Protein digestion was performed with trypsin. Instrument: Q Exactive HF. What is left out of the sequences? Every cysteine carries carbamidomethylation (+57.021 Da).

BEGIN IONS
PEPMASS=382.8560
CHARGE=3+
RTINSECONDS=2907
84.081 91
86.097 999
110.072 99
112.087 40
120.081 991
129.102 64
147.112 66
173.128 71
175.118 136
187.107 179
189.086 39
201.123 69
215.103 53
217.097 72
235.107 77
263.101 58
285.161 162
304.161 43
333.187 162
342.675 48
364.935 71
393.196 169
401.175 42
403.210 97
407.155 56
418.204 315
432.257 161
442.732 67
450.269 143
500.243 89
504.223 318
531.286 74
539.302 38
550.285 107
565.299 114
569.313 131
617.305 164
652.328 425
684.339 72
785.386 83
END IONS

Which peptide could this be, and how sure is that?
FDVTDHVTGR 99%

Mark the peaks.
175.118 (y_1) | 333.187 (y_3) | 432.257 (y_4) | 569.313 (y_5) | 285.161 (y_5^2+) | 684.339 (y_6) | 342.675 (y_6^2+) | 785.386 (y_7) | 393.196 (y_7^2+) | 442.732 (y_8^2+) | 500.243 (y_9^2+) | 263.101 (b_2) | 235.107 (a_2) | 173.128 (VT-CO internal) | 187.107 (DV-CO internal) | 201.123 (VT internal) | 215.103 (DV internal) | 110.072 (imm. H) | 112.087 (imm. R-NH3) | 120.081 (imm. F)
Further peaks fit a co-eluting peptide: TRMDLLNER, charge 3, m/z 383.20; its peaks: 304.161 (y_2) | 418.204 (y_3) | 504.223 (b_4) | 531.286 (y_4) | 617.305 (b_5)